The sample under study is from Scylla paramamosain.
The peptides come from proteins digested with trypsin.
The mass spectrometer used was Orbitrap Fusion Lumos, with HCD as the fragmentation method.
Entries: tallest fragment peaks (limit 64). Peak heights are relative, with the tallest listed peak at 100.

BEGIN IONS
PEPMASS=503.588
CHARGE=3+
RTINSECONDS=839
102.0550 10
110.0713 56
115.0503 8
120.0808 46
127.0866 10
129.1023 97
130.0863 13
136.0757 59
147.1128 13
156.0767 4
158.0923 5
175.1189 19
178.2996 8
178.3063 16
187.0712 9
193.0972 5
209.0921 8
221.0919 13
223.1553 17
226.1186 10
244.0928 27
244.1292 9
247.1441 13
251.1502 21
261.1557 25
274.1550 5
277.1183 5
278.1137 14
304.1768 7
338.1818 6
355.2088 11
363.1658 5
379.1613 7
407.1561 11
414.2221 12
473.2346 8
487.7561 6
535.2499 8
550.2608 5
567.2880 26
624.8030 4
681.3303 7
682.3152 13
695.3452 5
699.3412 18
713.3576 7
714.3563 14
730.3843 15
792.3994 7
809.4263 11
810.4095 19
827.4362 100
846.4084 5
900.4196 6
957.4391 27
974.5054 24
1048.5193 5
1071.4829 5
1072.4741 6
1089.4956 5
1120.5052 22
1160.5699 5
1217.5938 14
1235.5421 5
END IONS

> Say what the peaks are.
102.0550,imm. E
115.0503,int GG
120.0808,imm. F
129.1023,y1-18
130.0863,y1-17
136.0757,imm. Y
147.1128,y1
187.0712,int GE
193.0972,int YG-28
221.0919,int YG
244.0928,int GGE
244.1292,y2-17
261.1557,y2
274.1550,b2-18
277.1183,int EF
278.1137,int YGG
355.2088,int PTR
407.1561,int YGGE
414.2221,y7(2+)
473.2346,y4
487.7561,y8(2+)
535.2499,b5
567.2880,b10(2+)
624.8030,b11(2+)
681.3303,int PTRPDN
682.3152,b6
713.3576,y6-17
730.3843,y6
809.4263,y7-18
810.4095,y7-17
827.4362,y7
974.5054,y8
1160.5699,y10
1217.5938,y11

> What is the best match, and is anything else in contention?
KYGGEFPTRPDNK
Estimated confidence: 99%
Could also be: -

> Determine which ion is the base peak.
m/z: 827.4362 | Ion: y7 | Description: the last 7 residues (PTRPDNK), charge 1+

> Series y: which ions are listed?
y1, y2, y4, y6, y7, y8, y10 and y11.